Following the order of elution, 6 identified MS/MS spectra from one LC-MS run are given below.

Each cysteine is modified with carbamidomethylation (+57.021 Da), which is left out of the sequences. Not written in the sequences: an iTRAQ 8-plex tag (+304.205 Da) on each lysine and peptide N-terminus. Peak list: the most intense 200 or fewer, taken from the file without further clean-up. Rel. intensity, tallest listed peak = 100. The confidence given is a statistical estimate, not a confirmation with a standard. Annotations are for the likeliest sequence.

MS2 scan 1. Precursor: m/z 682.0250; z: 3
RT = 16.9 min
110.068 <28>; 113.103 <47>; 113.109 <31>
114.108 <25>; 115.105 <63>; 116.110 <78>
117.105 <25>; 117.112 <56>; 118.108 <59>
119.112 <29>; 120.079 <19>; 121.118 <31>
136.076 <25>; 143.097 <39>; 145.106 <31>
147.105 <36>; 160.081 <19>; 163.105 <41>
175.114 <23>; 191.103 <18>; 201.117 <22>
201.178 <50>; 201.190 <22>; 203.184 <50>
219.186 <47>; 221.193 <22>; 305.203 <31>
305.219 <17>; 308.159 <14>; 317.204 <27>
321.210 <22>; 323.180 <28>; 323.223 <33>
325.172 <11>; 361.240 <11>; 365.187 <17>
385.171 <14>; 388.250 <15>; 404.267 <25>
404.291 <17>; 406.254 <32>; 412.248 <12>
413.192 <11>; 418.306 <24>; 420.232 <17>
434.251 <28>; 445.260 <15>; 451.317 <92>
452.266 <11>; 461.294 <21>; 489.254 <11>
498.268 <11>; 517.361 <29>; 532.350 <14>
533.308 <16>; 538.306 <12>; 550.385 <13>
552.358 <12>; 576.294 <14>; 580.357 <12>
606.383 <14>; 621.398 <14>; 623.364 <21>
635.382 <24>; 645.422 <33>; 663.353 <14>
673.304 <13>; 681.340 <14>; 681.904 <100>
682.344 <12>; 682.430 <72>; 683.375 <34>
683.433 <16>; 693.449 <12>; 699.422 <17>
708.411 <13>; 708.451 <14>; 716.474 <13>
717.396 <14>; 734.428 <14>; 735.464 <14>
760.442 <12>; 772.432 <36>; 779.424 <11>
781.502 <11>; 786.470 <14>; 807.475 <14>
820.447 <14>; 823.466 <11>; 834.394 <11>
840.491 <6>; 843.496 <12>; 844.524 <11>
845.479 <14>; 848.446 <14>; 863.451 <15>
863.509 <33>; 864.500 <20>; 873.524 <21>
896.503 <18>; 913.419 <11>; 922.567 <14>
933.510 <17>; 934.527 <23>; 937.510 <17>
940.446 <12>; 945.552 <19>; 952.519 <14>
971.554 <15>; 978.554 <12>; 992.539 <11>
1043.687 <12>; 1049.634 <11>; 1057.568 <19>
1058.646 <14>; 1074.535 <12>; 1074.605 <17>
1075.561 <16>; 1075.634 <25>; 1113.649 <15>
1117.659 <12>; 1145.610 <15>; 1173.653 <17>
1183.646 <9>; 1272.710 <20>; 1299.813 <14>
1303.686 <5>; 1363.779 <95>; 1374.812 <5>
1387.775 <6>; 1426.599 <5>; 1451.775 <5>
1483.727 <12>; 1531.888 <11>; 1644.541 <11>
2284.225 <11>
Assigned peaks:
451.32: y1
772.43: y4
517.36: b2
645.42: b3
716.47: b4
844.52: b5
1173.65: b8
1272.71: b9
699.42: b4-NH3
1057.57: b7-NH3
113.10: tag reporter
113.11: tag reporter
114.11: tag reporter
115.11: tag reporter
116.11: tag reporter
117.11: tag reporter
117.11: tag reporter
118.11: tag reporter
119.11: tag reporter
121.12: tag reporter
What it could be:
- VLQAQDDVVSSM[Oxidation]K	high, 90%

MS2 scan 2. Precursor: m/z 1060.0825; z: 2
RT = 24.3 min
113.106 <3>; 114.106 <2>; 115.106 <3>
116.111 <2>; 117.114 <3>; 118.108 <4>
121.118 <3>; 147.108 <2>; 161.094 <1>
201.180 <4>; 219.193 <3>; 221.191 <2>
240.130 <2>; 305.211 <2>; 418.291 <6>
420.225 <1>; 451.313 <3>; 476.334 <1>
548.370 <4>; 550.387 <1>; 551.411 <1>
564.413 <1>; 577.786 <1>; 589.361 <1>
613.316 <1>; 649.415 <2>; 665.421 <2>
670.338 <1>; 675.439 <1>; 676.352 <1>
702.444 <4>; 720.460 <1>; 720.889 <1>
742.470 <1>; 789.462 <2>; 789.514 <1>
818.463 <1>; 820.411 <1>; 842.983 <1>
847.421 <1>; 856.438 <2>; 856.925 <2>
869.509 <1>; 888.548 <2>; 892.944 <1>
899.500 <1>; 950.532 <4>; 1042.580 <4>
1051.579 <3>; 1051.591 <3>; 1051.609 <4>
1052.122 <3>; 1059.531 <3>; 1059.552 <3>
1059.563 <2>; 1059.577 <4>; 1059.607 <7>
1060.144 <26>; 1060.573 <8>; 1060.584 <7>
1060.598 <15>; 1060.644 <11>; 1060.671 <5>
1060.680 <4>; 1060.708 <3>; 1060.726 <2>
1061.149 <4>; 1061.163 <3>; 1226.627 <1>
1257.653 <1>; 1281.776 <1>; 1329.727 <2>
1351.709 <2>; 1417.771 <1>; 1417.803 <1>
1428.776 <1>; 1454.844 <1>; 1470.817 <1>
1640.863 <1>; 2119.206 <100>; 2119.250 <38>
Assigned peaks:
451.31: y1
649.42: y3
1417.77: y9
418.29: b1
589.36: b3
702.44: b4
789.46: b5
1470.82: b10
1051.59: prec-NH3++
2119.21: prec
305.21: tag ion
113.11: tag reporter
114.11: tag reporter
115.11: tag reporter
116.11: tag reporter
117.11: tag reporter
118.11: tag reporter
121.12: tag reporter
What it could be:
- LGNLSFQSYRPTK	high, 85%

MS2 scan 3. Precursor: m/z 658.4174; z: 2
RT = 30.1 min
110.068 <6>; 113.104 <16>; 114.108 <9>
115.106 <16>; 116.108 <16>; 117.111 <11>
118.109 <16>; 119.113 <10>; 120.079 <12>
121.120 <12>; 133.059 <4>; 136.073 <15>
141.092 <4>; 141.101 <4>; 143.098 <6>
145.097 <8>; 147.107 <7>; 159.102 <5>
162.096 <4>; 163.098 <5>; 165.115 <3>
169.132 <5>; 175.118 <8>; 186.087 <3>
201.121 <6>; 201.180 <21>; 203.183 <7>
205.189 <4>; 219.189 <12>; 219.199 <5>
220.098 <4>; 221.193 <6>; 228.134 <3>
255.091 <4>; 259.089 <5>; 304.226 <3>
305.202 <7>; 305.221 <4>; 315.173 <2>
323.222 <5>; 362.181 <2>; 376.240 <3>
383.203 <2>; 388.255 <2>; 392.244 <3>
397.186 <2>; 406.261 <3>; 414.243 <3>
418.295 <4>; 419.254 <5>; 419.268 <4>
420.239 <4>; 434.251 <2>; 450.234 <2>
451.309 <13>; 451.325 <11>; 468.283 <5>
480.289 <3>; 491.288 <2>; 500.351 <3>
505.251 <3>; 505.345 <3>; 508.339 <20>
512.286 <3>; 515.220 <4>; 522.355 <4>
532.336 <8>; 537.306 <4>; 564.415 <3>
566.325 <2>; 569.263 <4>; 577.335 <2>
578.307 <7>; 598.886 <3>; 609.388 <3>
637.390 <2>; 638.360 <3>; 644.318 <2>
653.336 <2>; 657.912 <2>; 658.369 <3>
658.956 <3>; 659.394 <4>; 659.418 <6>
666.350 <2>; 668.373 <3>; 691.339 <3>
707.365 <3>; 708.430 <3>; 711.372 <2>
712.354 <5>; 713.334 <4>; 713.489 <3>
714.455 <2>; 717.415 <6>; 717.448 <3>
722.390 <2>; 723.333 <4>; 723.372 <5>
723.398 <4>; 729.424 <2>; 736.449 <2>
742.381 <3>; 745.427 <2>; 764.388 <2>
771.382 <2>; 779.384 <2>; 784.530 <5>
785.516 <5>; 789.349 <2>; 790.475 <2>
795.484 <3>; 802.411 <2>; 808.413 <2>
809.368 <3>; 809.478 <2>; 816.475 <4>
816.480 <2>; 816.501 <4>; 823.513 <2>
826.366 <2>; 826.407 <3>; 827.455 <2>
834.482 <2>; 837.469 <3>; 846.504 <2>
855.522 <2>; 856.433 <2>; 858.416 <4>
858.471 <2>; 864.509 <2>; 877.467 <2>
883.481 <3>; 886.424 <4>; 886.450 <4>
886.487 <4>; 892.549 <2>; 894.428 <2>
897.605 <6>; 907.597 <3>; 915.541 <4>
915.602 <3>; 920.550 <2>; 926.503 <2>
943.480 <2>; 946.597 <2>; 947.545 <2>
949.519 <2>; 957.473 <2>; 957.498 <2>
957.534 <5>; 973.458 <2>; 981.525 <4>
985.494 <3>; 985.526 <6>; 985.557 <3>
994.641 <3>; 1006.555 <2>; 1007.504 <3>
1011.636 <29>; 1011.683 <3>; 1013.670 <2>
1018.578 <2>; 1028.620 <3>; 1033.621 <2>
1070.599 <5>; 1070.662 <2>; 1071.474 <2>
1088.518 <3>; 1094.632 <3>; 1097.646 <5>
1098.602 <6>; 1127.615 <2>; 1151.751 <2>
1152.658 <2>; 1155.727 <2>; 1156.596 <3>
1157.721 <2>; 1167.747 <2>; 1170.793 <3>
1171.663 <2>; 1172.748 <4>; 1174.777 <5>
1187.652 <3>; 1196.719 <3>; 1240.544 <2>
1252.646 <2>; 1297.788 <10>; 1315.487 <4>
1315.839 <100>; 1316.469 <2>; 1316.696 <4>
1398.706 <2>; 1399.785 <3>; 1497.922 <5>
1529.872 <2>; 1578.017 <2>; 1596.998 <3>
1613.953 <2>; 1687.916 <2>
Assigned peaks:
175.12: y1
500.35: y4
897.61: y8
419.25: b1
532.34: b2
717.42: b4
816.48: b5
915.54: b6
1028.62: b7
113.10: tag reporter
114.11: tag reporter
115.11: tag reporter
116.11: tag reporter
117.11: tag reporter
118.11: tag reporter
119.11: tag reporter
121.12: tag reporter
What it could be:
- NIANVVLLR	high, 90%

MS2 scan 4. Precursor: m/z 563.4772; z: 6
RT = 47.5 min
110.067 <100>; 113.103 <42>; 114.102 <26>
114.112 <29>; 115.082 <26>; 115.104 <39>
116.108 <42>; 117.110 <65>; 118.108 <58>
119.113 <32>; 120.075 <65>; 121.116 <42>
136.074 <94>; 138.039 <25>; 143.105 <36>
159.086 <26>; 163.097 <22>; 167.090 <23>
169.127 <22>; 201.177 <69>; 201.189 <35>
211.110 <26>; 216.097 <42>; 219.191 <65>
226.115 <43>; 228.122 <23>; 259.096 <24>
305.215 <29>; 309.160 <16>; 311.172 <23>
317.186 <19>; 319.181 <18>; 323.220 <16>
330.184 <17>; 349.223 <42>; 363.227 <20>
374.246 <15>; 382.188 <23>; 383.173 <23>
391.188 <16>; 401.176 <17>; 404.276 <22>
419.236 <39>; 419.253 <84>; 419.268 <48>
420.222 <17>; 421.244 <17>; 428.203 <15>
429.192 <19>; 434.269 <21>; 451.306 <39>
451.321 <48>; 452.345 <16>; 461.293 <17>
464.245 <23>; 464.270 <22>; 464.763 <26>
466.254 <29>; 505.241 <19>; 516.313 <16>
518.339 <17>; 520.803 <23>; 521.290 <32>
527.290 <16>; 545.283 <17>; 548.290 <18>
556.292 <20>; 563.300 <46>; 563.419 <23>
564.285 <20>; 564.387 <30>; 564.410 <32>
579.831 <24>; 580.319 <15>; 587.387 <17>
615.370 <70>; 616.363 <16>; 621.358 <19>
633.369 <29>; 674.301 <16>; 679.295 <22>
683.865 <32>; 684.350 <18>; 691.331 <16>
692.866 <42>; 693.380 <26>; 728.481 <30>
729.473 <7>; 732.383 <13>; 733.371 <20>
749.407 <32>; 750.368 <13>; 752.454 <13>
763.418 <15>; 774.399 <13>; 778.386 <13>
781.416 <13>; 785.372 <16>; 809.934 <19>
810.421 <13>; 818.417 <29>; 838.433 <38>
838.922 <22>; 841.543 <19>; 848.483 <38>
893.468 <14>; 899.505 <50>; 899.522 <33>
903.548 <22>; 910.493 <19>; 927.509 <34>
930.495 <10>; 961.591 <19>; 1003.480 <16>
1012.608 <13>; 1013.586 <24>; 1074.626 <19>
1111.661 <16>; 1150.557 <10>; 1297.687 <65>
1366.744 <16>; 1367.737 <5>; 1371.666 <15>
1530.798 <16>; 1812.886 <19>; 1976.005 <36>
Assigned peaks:
451.32: y1
518.34: b2
633.37: b3
317.19: b3++
927.51: b5
464.25: b5++
520.80: b6++
1297.69: b9
692.87: b10++
774.40: b11++
838.43: b13++
1812.89: b14
1976.01: b15
763.42: b4-NH3
910.49: b5-NH3
683.87: b10-H2O++
684.35: b10-NH3++
899.51: a5
136.07: immonium Y
305.22: tag ion
113.10: tag reporter
114.10: tag reporter
114.11: tag reporter
115.10: tag reporter
116.11: tag reporter
117.11: tag reporter
118.11: tag reporter
119.11: tag reporter
121.12: tag reporter
What it could be:
- GRDFFIAGESYAGHYVPQLSQAILK	high, 90%

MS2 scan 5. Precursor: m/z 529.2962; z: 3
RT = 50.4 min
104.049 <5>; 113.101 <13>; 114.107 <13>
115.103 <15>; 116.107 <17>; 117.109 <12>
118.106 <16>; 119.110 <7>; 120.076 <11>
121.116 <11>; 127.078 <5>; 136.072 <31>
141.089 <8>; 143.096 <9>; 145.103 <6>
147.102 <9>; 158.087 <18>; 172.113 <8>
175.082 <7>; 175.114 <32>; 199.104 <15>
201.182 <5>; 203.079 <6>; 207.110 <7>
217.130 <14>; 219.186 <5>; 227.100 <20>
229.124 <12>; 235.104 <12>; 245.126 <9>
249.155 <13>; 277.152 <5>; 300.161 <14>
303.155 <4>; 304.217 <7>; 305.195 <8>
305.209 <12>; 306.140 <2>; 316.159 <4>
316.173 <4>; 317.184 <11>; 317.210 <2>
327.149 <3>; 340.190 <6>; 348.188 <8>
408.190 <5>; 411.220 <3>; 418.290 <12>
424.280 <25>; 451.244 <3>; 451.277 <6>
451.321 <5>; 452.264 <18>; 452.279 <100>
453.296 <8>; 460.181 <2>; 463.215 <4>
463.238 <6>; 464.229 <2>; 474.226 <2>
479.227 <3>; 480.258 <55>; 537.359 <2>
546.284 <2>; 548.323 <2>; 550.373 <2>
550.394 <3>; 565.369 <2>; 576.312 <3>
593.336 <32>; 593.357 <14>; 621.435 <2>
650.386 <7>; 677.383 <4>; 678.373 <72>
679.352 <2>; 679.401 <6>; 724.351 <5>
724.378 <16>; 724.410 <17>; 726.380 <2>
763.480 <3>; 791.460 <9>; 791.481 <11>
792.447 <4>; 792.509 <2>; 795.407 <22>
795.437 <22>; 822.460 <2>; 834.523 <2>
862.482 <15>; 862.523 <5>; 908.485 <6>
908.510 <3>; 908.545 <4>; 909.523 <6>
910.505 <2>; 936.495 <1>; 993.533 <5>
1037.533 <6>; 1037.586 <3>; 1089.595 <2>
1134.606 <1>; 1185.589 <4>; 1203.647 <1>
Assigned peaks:
480.26: y4
593.34: y5
724.38: y6
795.41: y7
908.51: y8
1037.53: y9
1134.61: y10
452.28: b1
678.37: b3
791.46: b4
862.48: b5
993.53: b6
229.12: y2-NH3
300.16: y3-NH3
463.24: y4-NH3
576.31: y5-NH3
424.28: a1
650.39: a3
227.10: PE internal
277.15: IY internal
348.19: IYA internal
408.19: MIY internal
411.22: PELA internal
479.23: AMIY internal
305.21: tag ion
114.11: tag reporter
115.10: tag reporter
116.11: tag reporter
117.11: tag reporter
118.11: tag reporter
119.11: tag reporter
121.12: tag reporter
What it could be:
- FPELAMIYAAR	very high, 99%

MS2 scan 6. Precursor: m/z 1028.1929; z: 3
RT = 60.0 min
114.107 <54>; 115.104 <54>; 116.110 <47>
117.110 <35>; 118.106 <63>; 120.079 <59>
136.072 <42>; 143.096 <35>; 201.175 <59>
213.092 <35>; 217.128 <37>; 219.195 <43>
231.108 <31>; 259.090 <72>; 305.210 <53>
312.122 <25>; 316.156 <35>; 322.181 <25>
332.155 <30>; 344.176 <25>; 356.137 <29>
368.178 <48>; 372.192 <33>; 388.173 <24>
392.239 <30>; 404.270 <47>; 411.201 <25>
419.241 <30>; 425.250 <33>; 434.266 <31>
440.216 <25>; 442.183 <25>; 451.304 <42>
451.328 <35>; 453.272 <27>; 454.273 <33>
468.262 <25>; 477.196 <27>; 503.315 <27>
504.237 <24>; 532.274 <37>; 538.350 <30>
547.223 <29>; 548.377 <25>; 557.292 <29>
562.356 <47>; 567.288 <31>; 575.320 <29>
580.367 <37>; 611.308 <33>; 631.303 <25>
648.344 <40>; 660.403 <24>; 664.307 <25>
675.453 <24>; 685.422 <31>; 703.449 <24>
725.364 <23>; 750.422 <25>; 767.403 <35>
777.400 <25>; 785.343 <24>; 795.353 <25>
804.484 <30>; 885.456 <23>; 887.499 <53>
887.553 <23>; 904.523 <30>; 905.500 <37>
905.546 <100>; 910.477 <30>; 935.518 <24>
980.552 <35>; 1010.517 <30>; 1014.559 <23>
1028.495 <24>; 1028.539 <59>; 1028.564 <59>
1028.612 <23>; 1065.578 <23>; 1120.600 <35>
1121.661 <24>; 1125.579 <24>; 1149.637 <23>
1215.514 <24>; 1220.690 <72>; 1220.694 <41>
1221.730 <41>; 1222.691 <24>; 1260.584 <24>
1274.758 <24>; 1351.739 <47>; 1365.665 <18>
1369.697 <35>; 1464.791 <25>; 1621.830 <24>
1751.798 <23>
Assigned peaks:
451.33: y1
538.35: y2
1014.56: y6
392.24: b1
562.36: b3
804.48: b5
905.55: b6
1149.64: b8
1220.69: b9
1351.74: b10
1464.79: b11
910.48: y5-NH3
887.50: b6-H2O
1121.66: a8
114.11: tag reporter
115.10: tag reporter
116.11: tag reporter
117.11: tag reporter
118.11: tag reporter
What it could be:
- SLGLETPFAMIAGSELFSLEM[Oxidation]SK	high, 90%

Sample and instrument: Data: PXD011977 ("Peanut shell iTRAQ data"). Material from Arachis hypogaea was analysed. Sample conditions: run type: fraction series; material: shell; extract: high-pH reversed-phase peptide fraction; itraq channels: mixed treatment conditions. Proteolysis was carried out with trypsin. Spectra were acquired on TripleTOF 5600.